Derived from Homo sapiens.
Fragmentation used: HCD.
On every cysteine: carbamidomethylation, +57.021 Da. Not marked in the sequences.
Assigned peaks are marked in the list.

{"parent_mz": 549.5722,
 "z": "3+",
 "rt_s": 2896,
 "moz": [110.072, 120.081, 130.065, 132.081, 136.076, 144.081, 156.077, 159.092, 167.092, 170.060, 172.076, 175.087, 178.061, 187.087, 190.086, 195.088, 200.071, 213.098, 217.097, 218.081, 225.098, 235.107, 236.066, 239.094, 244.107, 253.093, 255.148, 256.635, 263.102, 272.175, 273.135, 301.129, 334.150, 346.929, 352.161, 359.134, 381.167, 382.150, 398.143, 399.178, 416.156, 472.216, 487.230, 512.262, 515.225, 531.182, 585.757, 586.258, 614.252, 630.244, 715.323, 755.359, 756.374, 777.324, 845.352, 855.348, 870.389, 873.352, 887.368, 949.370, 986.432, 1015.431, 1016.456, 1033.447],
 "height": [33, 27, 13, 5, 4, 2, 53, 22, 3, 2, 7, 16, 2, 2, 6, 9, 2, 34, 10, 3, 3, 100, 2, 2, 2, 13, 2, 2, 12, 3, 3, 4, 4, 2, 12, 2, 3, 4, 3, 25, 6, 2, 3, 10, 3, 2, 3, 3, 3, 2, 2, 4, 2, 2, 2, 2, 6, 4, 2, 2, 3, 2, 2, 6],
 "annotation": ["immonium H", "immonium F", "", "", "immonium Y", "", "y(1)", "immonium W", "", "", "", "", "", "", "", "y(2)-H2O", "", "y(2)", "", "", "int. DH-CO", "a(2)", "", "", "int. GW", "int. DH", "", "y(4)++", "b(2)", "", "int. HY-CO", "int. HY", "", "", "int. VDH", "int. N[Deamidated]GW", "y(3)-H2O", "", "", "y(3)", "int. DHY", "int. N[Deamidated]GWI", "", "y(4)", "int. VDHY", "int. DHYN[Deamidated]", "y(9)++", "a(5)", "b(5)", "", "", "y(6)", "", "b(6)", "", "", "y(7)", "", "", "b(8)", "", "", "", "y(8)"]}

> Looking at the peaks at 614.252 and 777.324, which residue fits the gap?
Gap of 163.072 observed, consistent with residue mass 163.063 for tyrosine (Y).

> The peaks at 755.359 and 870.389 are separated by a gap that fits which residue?
They sit 115.030 apart, and that matches asparagine (N) with deamidation (residue mass 115.027).

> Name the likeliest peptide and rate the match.
- DFVDHYN[Deamidated]GWIWGH (very strong, 99%)

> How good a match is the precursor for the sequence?
Theoretical m/z = 549.5723, thus error = -0.1 ppm.

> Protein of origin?
Lactosylceramide 4-alpha-galactosyltransferase (A4GALT, Q9NPC4), residues 236 to 248.

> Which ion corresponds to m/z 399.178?
The peak at m/z 399.178 is the ion y(3), which here means the last 3 residues (WGH), charge 1+.

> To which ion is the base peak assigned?
The peak at m/z 235.107 is assigned to a(2), which represents the first 2 residues (DF), charge 1+, minus CO.